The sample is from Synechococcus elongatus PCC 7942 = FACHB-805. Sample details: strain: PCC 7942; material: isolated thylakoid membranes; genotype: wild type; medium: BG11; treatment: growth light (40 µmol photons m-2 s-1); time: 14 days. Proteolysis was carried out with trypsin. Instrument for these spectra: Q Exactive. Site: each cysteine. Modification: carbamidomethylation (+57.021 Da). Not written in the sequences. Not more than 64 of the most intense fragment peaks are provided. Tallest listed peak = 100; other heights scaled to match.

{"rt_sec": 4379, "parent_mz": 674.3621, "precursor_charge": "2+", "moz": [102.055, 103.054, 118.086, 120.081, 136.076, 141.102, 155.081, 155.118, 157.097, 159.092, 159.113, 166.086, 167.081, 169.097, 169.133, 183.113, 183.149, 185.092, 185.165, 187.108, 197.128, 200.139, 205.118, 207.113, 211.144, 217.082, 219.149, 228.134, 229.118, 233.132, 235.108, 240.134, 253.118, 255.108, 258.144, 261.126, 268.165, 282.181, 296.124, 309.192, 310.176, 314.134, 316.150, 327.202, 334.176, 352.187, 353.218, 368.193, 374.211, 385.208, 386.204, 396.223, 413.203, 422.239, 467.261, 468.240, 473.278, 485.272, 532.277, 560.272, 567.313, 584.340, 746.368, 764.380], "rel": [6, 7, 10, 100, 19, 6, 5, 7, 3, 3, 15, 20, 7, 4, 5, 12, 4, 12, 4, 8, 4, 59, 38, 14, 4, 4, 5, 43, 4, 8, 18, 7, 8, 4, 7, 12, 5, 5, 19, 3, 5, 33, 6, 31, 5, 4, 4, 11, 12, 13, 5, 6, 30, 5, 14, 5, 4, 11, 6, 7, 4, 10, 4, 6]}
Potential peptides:
1. NLVSAVPSEVFSV, 0.99
Mods: none | Molecular formula: C61H98N14O20 | Observed mass: 1346.710 Da | Specificity: one end was not made by the enzyme | Order not shown by the fragments: N1-L2, S4-A5, P7-V10
Marked peaks: 102.055 (immonium E); 118.086 (y1); 120.081 (immonium F); 157.097 (int(PS-CO)); 167.081 (int(PS-H2O)); 169.133 (int(VP-CO)); 185.092 (int(PS)); 187.108 (y2-H2O); 197.128 (int(VP)); 200.139 (a2); 205.118 (y2); 207.113 (int(FS-CO)); 217.082 (int(SE)); 228.134 (b2); 229.118 (int(EV)); 235.108 (int(FS)); 240.134 (int(VSA-H2O)); 258.144 (int(VSA)); 268.165 (int(AVP)); 296.124 (int(PSE-H2O)); 309.192 (b3-H2O); 310.176 (b3-NH3); 314.134 (int(PSE)); 316.150 (int(SEV)); 327.202 (b3); 334.176 (y3-H2O); 352.187 (y3); 396.223 (b4-H2O); 413.203 (int(VPSE)); 467.261 (b5-H2O); 468.240 (b5-NH3); 485.272 (b5); 560.272 (int(PSEVF)); 567.313 (b6-NH3); 584.340 (b6); 746.368 (y7-H2O); 764.380 (y7)